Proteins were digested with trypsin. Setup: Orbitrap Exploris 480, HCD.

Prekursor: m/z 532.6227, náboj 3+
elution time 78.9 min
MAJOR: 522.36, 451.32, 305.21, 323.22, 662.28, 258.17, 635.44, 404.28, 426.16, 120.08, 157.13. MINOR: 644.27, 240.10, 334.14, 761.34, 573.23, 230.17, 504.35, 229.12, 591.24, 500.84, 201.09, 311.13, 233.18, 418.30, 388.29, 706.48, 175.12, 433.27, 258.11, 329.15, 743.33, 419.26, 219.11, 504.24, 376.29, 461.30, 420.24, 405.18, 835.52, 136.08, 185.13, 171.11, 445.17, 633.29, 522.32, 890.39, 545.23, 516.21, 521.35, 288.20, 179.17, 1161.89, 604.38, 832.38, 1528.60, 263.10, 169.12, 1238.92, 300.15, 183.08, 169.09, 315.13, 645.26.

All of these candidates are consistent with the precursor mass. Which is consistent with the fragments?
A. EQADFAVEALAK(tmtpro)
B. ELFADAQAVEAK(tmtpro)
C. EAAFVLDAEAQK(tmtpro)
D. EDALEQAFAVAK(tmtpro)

Best fit: A
Matching the b and y ions to the spectrum gives 11 for A, 2 for B, 2 for C and 2 for D.

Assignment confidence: 99%
Ions assigned: 451.32 [y1], 522.36 [y2], 635.44 [y3], 706.48 [y4], 835.52 [y5], 258.11 [b2], 329.15 [b3], 591.24 [b5], 662.28 [b6], 761.34 [b7], 890.39 [b8], 504.35 [y2-H2O], 240.10 [b2-H2O], 311.13 [b3-H2O], 426.16 [b4-H2O], 573.23 [b5-H2O], 644.27 [b6-H2O], 645.26 [b6-NH3], 743.33 [b7-H2O], 157.13 [int AL-CO], 171.11 [int AV], 183.08 [int EA-H2O], 185.13 [int AL], 201.09 [int EA], 219.11 [int FA], 229.12 [int VE], 263.10 [int DF], 300.15 [int AVE], 315.13 [int QAD], 334.14 [int ADF], 405.18 [int ADFA], 120.08 [imm(F)], 305.21 [intact tag]